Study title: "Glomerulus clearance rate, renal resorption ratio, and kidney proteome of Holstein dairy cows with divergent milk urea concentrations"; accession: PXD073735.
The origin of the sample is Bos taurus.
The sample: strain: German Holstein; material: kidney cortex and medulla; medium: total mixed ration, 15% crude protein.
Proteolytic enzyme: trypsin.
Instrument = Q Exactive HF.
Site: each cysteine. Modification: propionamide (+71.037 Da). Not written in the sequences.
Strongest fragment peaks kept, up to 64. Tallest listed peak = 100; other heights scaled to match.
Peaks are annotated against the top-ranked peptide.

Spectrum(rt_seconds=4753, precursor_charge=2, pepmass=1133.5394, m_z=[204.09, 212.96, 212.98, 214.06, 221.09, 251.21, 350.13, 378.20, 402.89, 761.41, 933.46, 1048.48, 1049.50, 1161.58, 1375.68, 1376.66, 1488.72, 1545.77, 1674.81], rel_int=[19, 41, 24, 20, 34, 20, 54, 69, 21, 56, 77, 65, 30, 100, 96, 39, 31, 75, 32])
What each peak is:
y4	378.20
y8	761.41
y10 +GD	933.46
y11 +D	1048.48
y12 +L	1161.58
y14 +DV	1375.68
y16 +GI	1545.77
y17 +E	1674.81
b2 +YG	221.09
b3 +E	350.13
Call: YGELEEGIDVLDGDGNLVGSSK
Posterior probability: 90%
Formula: C96H152N24O39
Matched intensity: 73%
Backbone bonds with an ion: 10 of 21
Precursor neutral mass: 2265.064 Da
Residues whose order the peaks leave open: Y1-G2, L4-E5, G7-I8, D9-V10, G13-D14, G15-V18, G19-K22